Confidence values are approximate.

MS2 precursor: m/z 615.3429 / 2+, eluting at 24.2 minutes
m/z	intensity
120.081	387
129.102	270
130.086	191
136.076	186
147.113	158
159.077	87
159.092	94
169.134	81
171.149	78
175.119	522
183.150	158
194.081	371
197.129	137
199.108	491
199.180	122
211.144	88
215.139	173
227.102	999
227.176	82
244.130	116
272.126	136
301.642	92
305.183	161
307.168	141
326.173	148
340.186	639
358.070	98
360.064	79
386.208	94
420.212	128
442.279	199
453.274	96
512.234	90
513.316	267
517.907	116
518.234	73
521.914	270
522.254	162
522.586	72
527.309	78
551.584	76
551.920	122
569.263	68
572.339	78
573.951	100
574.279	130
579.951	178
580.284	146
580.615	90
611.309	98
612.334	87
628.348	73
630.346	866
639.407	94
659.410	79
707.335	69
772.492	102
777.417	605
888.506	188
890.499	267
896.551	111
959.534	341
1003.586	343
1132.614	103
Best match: PELLFPLDSAK, firm
Modified residues: none | Molecular formula: C58H92N12O17 | Mass error: +0.7 ppm | Explained intensity: 54% | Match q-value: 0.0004 | Order not shown by the fragments: P6-L7, S9-A10
Assignments: y1 at 147.113; y3 at 305.183; y4 at 420.212; y6 at 630.346; y7 at 777.417; y8 at 890.499; y9 at 1003.586; y10 at 1132.614; b2 at 227.102; b3 at 340.186; b4 at 453.274; y1-H2O at 129.102; y1-NH3 at 130.086; y6-H2O at 612.334; y6-NH3^2 at 307.168; a2 at 199.108; int(SA) at 159.077; int(PL-CO) at 183.150; int(LL-CO) at 199.180; int(PL) at 211.144; int(LL) at 227.176; int(PLD) at 326.173; immonium F at 120.081

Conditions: Proteolytic enzyme: trypsin. Mass spectrometer: Q Exactive HF. Fragmentation method: HCD.